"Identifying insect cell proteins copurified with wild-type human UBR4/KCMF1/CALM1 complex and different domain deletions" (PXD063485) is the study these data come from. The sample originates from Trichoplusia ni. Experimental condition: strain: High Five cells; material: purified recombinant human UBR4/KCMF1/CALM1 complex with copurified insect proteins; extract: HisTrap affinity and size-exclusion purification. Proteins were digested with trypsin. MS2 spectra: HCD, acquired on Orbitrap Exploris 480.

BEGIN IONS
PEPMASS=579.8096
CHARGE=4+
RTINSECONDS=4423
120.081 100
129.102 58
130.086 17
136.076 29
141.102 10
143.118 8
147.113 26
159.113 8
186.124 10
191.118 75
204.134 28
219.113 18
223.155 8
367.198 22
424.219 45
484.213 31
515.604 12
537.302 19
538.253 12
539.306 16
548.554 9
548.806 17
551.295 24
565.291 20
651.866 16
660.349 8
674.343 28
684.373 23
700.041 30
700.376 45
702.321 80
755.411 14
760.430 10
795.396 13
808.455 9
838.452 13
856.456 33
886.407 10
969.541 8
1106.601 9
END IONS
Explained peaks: nothing assigned
Possible identities: not identified
Observed mass: 2315.209 Da